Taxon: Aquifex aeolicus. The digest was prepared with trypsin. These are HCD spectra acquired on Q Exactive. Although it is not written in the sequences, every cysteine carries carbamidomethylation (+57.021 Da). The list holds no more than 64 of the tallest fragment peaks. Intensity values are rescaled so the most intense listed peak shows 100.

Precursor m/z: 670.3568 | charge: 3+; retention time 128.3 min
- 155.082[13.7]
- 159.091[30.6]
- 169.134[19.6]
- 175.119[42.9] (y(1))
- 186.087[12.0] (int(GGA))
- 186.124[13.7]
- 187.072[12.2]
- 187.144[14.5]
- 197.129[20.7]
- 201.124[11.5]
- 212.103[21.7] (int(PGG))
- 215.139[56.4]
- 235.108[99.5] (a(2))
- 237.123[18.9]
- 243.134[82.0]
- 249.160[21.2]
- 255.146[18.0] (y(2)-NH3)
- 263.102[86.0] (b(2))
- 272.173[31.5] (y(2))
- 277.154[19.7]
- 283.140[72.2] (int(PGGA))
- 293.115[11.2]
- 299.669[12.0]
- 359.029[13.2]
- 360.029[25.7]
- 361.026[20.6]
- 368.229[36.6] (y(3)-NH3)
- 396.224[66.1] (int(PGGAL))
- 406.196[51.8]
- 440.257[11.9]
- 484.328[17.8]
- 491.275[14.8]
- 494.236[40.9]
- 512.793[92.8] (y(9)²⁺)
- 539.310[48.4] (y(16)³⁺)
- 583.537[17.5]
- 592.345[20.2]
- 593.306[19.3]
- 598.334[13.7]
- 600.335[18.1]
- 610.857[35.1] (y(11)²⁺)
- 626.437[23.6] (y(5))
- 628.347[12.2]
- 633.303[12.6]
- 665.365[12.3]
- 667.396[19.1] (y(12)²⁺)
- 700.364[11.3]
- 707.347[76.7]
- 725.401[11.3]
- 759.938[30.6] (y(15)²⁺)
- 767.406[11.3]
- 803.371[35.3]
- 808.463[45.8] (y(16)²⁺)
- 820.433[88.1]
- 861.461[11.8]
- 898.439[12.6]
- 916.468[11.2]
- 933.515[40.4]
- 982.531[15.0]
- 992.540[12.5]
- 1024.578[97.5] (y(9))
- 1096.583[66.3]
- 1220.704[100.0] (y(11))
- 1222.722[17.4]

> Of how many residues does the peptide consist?
A total of 19 residues.

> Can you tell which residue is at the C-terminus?
R, arginine.

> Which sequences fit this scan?
- DFMPGGALPVPEGDKIIPR (near certain, 99%)